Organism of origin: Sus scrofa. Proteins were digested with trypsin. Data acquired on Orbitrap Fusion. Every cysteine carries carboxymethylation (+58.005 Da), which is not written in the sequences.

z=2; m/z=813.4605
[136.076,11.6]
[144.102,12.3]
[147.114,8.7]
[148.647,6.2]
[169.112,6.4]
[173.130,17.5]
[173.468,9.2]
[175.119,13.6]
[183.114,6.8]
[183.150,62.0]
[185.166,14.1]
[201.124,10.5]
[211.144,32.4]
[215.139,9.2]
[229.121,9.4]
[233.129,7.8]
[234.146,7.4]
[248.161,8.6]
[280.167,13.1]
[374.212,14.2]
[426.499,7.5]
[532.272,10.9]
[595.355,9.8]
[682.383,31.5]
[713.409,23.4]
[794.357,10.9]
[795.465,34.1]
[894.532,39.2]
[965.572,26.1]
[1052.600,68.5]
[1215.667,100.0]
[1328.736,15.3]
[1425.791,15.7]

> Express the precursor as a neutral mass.
Neutral mass: 1624.906 Da; formula: (m/z − 1.00728) × 2.

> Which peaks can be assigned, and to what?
[(147.114, "y1 +K"), (248.161, "y2 +T"), (595.355, "y5 +SFL"), (682.383, "y6 +S"), (795.465, "y7 +L"), (894.532, "y8 +V"), (965.572, "y9 +A"), (1052.600, "y10 +S"), (1215.667, "y11 +Y"), (1328.736, "y12 +I"), (1425.791, "y13 +P"), (713.409, "y13++"), (201.124, "b2 +VT"), (183.114, "b2-H2O"), (280.167, "b3-H2O"), (173.130, "a2"), (183.150, "internal PI-CO"), (211.144, "internal PI"), (215.139, "internal LT"), (374.212, "internal PIY"), (136.076, "immonium Y")]

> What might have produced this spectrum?
  VTPIYSAVLSSFLTK [almost certain, 99%]